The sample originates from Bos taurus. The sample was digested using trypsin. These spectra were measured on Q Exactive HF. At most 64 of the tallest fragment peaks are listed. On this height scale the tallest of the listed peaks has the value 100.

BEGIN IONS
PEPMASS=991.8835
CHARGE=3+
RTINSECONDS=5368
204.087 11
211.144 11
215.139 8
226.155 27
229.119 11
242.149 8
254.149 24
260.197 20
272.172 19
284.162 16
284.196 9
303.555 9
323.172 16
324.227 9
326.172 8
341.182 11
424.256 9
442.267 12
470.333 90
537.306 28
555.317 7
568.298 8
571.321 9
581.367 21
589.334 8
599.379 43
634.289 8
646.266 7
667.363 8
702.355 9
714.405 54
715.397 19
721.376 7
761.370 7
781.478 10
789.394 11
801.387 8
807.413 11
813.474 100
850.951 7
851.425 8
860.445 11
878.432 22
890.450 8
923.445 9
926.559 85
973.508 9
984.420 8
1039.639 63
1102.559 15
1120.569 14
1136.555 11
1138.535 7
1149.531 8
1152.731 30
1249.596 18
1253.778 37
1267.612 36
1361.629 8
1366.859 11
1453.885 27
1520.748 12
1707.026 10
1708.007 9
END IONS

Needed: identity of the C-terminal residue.
Lysine, i.e. K.

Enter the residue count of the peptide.
Residue count: 28.

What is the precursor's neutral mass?
2972.629 Da, found by subtracting 1.00728 from the m/z and multiplying the difference by 3.

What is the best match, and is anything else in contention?
ALVGTFMSALEM[Oxidation]PGVSLTLLLVDEPLLK, probability 99%

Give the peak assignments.
211.144,int. PL
215.139,int. LT
254.149,int. PGV
260.197,y2
284.196,b3
324.227,int. PLL
341.182,int. PGVS
424.256,b5-H2O
442.267,b5
470.333,y4
555.317,int. PGVSLT
571.321,b6-H2O
581.367,y5-H2O
589.334,b6
599.379,y5
702.355,b7-H2O
714.405,y6
789.394,b8-H2O
807.413,b8
813.474,y7
860.445,b9-H2O
878.432,b9
926.559,y8
973.508,b10-H2O
1039.639,y9
1102.559,b11-H2O
1120.569,b11
1152.731,y10
1249.596,b12-H2O
1253.778,y11
1267.612,b12
1366.859,y12
1453.885,y13
1520.748,b15
1707.026,y16

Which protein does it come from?
Triokinase/FMN cyclase (TKFC, Q58DK4), residues 298 to 325.

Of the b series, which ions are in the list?
b3, b5, b6, b8, b9, b11, b12 and b15.

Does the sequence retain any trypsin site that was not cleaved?
Zero.

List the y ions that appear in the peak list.
y2, y4, y5, y6, y7, y8, y9, y10, y11, y12, y13 and y16.